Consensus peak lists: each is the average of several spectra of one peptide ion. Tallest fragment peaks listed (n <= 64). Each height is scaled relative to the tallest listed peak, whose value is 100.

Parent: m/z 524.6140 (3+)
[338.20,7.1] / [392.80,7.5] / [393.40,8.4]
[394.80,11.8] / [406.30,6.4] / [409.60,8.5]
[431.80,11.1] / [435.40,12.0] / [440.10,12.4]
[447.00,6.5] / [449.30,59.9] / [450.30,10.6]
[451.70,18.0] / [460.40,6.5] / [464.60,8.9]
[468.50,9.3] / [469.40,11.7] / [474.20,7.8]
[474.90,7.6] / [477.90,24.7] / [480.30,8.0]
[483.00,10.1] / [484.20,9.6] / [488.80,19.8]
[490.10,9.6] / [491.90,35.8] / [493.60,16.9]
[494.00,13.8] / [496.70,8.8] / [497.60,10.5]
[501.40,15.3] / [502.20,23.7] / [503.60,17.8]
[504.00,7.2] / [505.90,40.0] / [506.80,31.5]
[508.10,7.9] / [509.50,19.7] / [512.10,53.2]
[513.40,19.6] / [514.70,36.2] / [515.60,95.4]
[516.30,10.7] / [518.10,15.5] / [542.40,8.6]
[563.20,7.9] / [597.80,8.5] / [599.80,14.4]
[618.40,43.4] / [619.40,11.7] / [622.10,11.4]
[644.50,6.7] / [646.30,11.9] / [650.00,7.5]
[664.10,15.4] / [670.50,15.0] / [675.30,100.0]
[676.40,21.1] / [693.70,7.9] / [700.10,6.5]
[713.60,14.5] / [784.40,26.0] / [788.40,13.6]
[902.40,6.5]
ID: KLEEAVNLGGEDGLK
Probability: 99%
Chemical formula: C67H114N18O25
Calculated monoisotopic mass: 1570.8203 Da
Bonds covered: 5 of 14
Protein match: SWI/SNF and RSC complexes subunit ssr2 (ssr2, O14470)
Location: 448-462
Matched peaks:
[338.20,7.1] "y7^2+" / [392.80,7.5] "b7^2+" / [393.40,8.4] "none"
[394.80,11.8] "y8^2+" / [406.30,6.4] "none" / [409.60,8.5] "none"
[431.80,11.1] "none" / [435.40,12.0] "none" / [440.10,12.4] "none"
[447.00,6.5] "none" / [449.30,59.9] "b8^2+" / [450.30,10.6] "none"
[451.70,18.0] "y9^2+" / [460.40,6.5] "none" / [464.60,8.9] "none"
[468.50,9.3] "none" / [469.40,11.7] "none" / [474.20,7.8] "none"
[474.90,7.6] "none" / [477.90,24.7] "b9^2+" / [480.30,8.0] "none"
[483.00,10.1] "none" / [484.20,9.6] "none" / [488.80,19.8] "none"
[490.10,9.6] "none" / [491.90,35.8] "none" / [493.60,16.9] "none"
[494.00,13.8] "none" / [496.70,8.8] "none" / [497.60,10.5] "none"
[501.40,15.3] "y10^2+" / [502.20,23.7] "none" / [503.60,17.8] "none"
[504.00,7.2] "none" / [505.90,40.0] "none" / [506.80,31.5] "none"
[508.10,7.9] "none" / [509.50,19.7] "none" / [512.10,53.2] "none"
[513.40,19.6] "none" / [514.70,36.2] "none" / [515.60,95.4] "none"
[516.30,10.7] "none" / [518.10,15.5] "none" / [542.40,8.6] "none"
[563.20,7.9] "none" / [597.80,8.5] "none" / [599.80,14.4] "none"
[618.40,43.4] "y6" / [619.40,11.7] "y6 isotope" / [622.10,11.4] "none"
[644.50,6.7] "none" / [646.30,11.9] "none" / [650.00,7.5] "none"
[664.10,15.4] "none" / [670.50,15.0] "b6" / [675.30,100.0] "y7"
[676.40,21.1] "y7 isotope" / [693.70,7.9] "none" / [700.10,6.5] "none"
[713.60,14.5] "b14^2+ or y14-H2O^2+" / [784.40,26.0] "b7" / [788.40,13.6] "y8"
[902.40,6.5] "y9"

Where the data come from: Species of origin: Schizosaccharomyces pombe. The experiment used CID for fragmentation. The fragment scans are low resolution (about ±0.5 m/z).